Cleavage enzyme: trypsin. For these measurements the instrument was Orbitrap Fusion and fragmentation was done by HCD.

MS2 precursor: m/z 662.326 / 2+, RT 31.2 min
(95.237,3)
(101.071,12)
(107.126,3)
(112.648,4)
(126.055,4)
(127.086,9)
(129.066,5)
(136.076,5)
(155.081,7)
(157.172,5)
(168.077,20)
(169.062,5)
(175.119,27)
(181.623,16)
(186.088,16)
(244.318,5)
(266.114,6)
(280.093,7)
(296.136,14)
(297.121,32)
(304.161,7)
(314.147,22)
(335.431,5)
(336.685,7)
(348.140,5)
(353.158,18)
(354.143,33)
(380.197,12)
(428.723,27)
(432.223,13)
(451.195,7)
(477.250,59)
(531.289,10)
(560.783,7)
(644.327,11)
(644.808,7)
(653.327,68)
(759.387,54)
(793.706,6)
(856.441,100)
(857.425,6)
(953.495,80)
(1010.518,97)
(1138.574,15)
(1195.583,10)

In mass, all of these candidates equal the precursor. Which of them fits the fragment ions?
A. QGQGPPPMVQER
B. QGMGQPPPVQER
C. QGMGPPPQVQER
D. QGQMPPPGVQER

Candidate A. Matched b and y ions by option: 15 for A, 7 for B, 7 for C and 9 for D.

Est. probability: 0.99
Ion assignments: {"y7": 856.441, "y9": 1010.518, "y8": 953.495, "p-H2O++": 653.327, "y8++": 477.250, "y6": 759.387, "b4-NH3": 354.143, "b3-NH3": 297.121, "y7++": 428.723, "y1": 175.119, "b3": 314.147, "b2-H2O": 168.077, "b4-H2O": 353.158, "b2": 186.088, "y10": 1138.574, "b3-H2O": 296.136, "y3": 432.223, "a1": 101.071, "y6++": 380.197, "y11": 1195.583, "y4": 531.289, "int. GP-CO": 127.086, "y2": 304.161, "y10-H2O++": 560.783, "b5-NH3": 451.195, "int. GP": 155.081, "b2-NH3": 169.062}